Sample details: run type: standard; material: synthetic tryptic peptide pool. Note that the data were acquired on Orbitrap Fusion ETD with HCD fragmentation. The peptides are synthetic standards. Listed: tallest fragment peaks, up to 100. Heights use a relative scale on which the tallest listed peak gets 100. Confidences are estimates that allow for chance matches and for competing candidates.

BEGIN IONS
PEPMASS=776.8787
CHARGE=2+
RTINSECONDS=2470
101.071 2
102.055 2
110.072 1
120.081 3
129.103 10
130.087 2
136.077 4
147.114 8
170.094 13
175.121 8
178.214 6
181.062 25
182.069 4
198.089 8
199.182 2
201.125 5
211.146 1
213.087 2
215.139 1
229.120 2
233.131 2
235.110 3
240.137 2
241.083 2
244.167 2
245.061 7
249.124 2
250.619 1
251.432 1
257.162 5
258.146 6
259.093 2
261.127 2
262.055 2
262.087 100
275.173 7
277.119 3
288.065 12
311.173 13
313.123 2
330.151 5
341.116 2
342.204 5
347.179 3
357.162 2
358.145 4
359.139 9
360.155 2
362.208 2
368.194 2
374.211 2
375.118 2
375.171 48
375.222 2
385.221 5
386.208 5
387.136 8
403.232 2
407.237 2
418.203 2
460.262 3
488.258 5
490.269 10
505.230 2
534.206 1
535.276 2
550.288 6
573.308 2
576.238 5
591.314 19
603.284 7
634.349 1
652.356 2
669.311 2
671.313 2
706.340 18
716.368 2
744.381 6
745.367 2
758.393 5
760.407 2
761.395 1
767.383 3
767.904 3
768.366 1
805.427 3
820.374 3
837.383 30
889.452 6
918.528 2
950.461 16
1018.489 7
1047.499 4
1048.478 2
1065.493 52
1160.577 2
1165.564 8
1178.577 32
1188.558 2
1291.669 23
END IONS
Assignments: 147.114 y1 | 275.173 y2 | 403.232 y3 | 490.269 y4 | 591.314 y5 | 706.340 y6 | 837.383 y7 | 950.461 y8 | 1065.493 y9 | 1178.577 y10 | 1291.669 y11 | 262.087 b2 | 375.171 b3 | 488.258 b4 | 603.284 b5 | 716.368 b6 | 129.103 y1-18 | 130.087 y1-17 | 257.162 y2-18 | 258.146 y2-17 | 385.221 y3-18 | 386.208 y3-17 | 573.308 y5-18 | 1160.577 y10-18 | 198.089 b2-64 | 245.061 b2-17 | 311.173 b3-64 | 357.162 b3-18 | 358.145 b3-17 | 347.179 a3 | 460.262 a4 | 768.366 parent-17^2 | 201.125 internal ID-28 | 229.120 internal ID | 233.131 internal M(+15.99)L-28 | 261.127 internal M(+15.99)L | 342.204 internal LID | 360.155 internal DIM | 374.211 internal M(+15.99)LI | 101.071 Q immonium
Leading candidate: NM(+15.99)LIDIMDTSQQK
Est. probability: 0.99
Lower-ranked matches: nothing close
Modified residues: oxidation on M2
Molecular formula: C63H109N17O24S2
Calculated mass: 1551.7273 Da
Precursor error: +10.0 ppm
Matched intensity: 68%
Backbone bonds with an ion: 11 of 12